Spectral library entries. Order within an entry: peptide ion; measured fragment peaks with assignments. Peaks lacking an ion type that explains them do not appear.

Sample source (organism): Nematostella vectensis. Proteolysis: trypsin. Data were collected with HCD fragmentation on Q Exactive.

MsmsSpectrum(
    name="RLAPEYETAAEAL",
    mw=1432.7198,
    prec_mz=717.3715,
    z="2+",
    mz_array=[102.056, 132.103, 136.076, 143.082, 155.082, 173.093, 201.088, 203.140, 244.130, 272.125, 314.173, 332.183, 341.230, 385.210, 430.219, 471.740, 480.745, 507.258, 516.264, 551.782, 567.325, 730.390, 859.434, 942.463, 960.486, 1031.520, 1102.555, 1231.604, 1302.631],
    intensity_array=[32, 53, 29, 10, 10, 20, 57, 57, 5, 59, 5, 6, 29, 35, 6, 61, 31, 100, 21, 20, 20, 20, 38, 21, 21, 48, 53, 49, 6],
    ann=["immonium E", "y1", "immonium Y", "AA internal", "TA-H2O internal", "TA internal", "AE internal", "y2", "TAA internal", "AAE internal", "y3-H2O", "y3", "b3", "y4-H2O", "b7++", "b8-H2O++", "b8++", "b9-H2O++", "b9++", "b10++", "b5", "b6", "b7", "b8-H2O", "b8", "b9", "b10", "b11", "b12"]
)
Est. probability: 0.99

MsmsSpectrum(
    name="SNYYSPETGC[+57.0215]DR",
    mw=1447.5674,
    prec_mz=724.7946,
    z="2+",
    mz_array=[102.056, 133.044, 136.076, 174.088, 175.120, 185.056, 185.093, 202.083, 218.058, 299.140, 327.135, 337.151, 347.137, 348.118, 365.147, 417.678, 500.214, 507.199, 528.211, 608.249, 615.242, 737.287, 834.343, 921.376, 1084.440, 1247.512],
    intensity_array=[2, 5, 55, 2, 15, 5, 2, 100, 4, 12, 6, 5, 2, 3, 41, 10, 2, 7, 2, 10, 5, 2, 79, 64, 44, 10],
    ann=["immonium E", "immonium C(cam)", "immonium Y", "a2", "y1", "b2-NH3", "SP internal", "b2", "GC[+57.0215] internal", "YY-CO internal", "YY internal", "a3", "b3-H2O", "b3-NH3", "b3", "y7++", "a4", "y4", "b4", "y5", "b5", "y6", "y7", "y8", "y9", "y10"]
)
Est. probability: 0.99